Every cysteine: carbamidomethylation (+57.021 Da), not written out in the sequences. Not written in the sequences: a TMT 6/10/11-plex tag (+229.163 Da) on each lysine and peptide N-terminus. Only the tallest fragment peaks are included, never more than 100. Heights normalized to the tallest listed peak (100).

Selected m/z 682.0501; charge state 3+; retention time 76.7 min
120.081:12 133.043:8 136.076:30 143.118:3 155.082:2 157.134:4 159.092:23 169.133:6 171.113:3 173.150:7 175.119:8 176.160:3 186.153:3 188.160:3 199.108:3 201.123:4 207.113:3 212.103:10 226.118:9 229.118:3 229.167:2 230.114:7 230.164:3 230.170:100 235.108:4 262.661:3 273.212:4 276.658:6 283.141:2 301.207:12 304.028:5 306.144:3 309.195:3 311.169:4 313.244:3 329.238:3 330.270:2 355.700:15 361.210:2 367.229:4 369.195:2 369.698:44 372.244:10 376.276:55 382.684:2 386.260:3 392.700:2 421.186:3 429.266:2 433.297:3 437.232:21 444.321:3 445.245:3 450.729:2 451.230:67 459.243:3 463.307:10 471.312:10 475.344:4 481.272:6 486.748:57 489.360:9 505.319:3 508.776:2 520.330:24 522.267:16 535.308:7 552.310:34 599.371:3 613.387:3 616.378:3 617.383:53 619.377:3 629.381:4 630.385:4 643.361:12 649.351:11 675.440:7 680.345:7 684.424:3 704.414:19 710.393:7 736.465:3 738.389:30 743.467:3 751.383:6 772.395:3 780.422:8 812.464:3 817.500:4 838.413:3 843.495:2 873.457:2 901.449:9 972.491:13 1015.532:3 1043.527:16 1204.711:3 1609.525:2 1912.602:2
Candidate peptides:
  HNAWYAALALSPGSK (almost certain)
Modified residues: only the fixed ones | Calculated monoisotopic mass: 2043.1307 Da | Mass error: -1.1 ppm | Cleavages seen: 13 of 14 | From protein: Probable D-lactate dehydrogenase, mitochondrial (Ldhd, Q7TNG8) | Protein positions: 348-362 | Stretches of unproven order: L8-A9
Ion assignments: imm Y = 136.08, internal PG = 155.08, imm W = 159.09, internal LS = 201.12, internal YA-CO = 207.11, whole tag = 230.17, internal YA = 235.11, b3++ = 276.66, internal YAA = 306.14, y4++ = 309.20, b1+ = 367.23, b4++ = 369.70, y1+ = 376.28, internal AWY = 421.19, b5++ = 451.23, y2+ = 463.31, b2+ = 481.27, b6++ = 486.75, y3+ = 520.33, b7++ = 522.27, b3+ = 552.31, y4-H2O+ = 599.37, y4+ = 617.38, y5+ = 704.41, a4+ = 710.39, b4+ = 738.39, y6+ = 817.50, a5+ = 873.46, b5+ = 901.45, b6+ = 972.49, a7+ = 1015.53, b7+ = 1043.53

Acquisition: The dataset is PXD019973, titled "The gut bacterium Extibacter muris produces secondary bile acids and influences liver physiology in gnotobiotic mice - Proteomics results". The sample originates from Mus musculus. Sample conditions: material: liver. Peptides were generated by digestion with trypsin. Instrument = Q Exactive HF.